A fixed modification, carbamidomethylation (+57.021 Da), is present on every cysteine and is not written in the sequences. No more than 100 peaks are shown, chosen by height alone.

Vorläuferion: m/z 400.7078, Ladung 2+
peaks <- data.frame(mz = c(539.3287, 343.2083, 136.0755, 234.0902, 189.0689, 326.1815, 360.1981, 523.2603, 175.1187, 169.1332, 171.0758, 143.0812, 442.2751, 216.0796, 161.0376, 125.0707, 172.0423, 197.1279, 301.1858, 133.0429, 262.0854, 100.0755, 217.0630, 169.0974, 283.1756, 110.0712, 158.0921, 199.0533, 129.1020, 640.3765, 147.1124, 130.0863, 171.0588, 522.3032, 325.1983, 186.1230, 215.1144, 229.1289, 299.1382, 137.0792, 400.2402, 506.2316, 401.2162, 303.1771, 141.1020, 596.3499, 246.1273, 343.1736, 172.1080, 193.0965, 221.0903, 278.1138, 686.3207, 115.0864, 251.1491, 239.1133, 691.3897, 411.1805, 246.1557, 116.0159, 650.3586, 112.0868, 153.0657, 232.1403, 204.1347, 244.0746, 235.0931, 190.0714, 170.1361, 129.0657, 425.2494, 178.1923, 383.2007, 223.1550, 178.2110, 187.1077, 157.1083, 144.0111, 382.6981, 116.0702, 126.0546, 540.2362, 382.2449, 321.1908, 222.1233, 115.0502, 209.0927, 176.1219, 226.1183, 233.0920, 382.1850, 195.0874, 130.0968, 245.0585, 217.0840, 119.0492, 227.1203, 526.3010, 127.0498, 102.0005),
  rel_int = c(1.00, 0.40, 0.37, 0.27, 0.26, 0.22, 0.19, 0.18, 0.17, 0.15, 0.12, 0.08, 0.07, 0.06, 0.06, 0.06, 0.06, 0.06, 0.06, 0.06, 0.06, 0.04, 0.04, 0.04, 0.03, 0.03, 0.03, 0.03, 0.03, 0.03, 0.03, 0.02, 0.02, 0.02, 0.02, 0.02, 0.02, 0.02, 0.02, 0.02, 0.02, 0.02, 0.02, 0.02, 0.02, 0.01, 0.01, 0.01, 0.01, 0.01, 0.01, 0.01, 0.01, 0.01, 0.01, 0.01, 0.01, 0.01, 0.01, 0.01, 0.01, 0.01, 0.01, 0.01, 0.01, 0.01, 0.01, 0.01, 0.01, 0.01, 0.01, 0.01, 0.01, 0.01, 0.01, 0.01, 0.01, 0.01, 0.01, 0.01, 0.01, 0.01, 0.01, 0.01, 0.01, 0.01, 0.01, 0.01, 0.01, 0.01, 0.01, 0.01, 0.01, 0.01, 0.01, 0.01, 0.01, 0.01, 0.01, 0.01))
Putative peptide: CTPVPAR [secure]
Modifications: only the fixed ones | Precursor error: -0.0 ppm | Share of listed intensity explained: 53% | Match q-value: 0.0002 | Neutral mass: 799.401 Da
Assigned peaks: immonium R-NH3 at 112.0868 | a_1 at 133.0429 | int PA-CO at 141.1020 | y_1-H2O at 157.1083 | y_1-NH3 at 158.0921 | int PA at 169.0974 | int PV-CO at 169.1332 | int PV-CO isotope at 170.1361 | y_1 at 175.1187 | y_1 isotope at 176.1219 | int PV at 197.1279 | y_2-NH3 at 229.1289 | a_2 at 234.0902 | a_2 isotope at 235.0931 | b_2-H2O at 244.0746 | y_2 at 246.1557 | b_2 at 262.0854 | y_3-H2O at 325.1983 | y_3-NH3 at 326.1815 | y_3 at 343.2083 | y_4-NH3 at 425.2494 | y_4 at 442.2751 | y_5-NH3 at 522.3032 | y_5 at 539.3287 | y_6 at 640.3765

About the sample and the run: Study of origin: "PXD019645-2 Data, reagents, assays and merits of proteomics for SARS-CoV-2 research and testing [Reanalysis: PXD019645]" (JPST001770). The peptides come from proteins digested with trypsin. Measured on Orbitrap Fusion Lumos.